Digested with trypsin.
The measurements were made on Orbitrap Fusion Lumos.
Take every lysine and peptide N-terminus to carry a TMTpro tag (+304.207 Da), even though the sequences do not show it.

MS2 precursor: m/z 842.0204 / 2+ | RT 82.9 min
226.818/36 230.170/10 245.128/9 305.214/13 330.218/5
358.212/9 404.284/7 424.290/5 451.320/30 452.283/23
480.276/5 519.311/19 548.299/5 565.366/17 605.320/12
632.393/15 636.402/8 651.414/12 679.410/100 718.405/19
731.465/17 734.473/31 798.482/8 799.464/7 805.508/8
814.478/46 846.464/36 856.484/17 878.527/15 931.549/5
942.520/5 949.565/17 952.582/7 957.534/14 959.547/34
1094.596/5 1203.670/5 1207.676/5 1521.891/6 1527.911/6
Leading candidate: VDLVFAPSVK (confidence 99%)
PTMs: only the fixed ones; Molecular formula: C67[13C]14H133N13[15N]4O20; Precursor error: -0.1 ppm; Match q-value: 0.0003; Order not shown by the fragments: P7-V9
Matched peaks: 305.214 (intact tag); 404.284 (b1); 451.320 (y1); 519.311 (b2); 632.393 (b3); 731.465 (b4); 734.473 (y4); 805.508 (y5); 878.527 (b5); 931.549 (b6-H2O); 949.565 (b6); 952.582 (y6)